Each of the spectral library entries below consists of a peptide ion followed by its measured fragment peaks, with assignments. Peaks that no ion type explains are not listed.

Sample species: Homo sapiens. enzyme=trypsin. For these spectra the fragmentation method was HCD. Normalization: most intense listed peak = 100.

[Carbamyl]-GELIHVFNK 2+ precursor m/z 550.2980
BEGIN PEAKS
101.035 ... 42.07 (b1+)
102.055 ... 45.41 (Imm-E)
110.071 ... 100.00 (Imm-H)
120.081 ... 51.66 (Imm-F)
129.102 ... 99.66 (y1-H2O+)
130.086 ... 35.62 (y1-NH3+)
147.113 ... 42.85 (y1+)
209.140 ... 42.14 (internal HV-CO)
230.077 ... 61.18 (b2+)
237.135 ... 54.05 (internal HV)
244.129 ... 15.75 (y2-NH3+)
251.150 ... 40.26 (internal IH)
261.156 ... 35.30 (y2+)
315.166 ... 21.62 (a3+)
343.162 ... 55.66 (b3+)
350.219 ... 31.57 (internal IHV)
364.234 ... 26.46 (internal LIH)
384.203 ... 14.98 (internal HVF)
408.224 ... 57.23 (y3+)
456.245 ... 13.96 (b4+)
463.304 ... 11.16 (internal LIHV)
507.293 ... 28.49 (y4+)
593.304 ... 29.54 (b5+)
644.352 ... 35.69 (y5+)
757.439 ... 15.83 (y6+)
END PEAKS
Confidence: almost certain

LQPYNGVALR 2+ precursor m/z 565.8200
BEGIN PEAKS
136.076 ... 5.64 (Imm-Y)
175.119 ... 11.29 (y1+)
225.124 ... 21.29 (b2-NH3+)
233.130 ... 22.52 (internal PY-CO)
242.151 ... 21.41 (b2+)
261.124 ... 6.13 (internal PY)
359.241 ... 4.46 (y3+)
375.168 ... 1.62 (internal PYN)
458.311 ... 1.92 (y4+)
515.334 ... 8.80 (y5+)
612.348 ... 3.67 (y6-NH3+)
629.376 ... 25.88 (y6+)
792.437 ... 11.37 (y7+)
872.467 ... 2.22 (y8-NH3+)
873.473 ... 2.30 (y8-NH3+ M+1)
889.492 ... 100.00 (y8+)
END PEAKS
Confidence: almost certain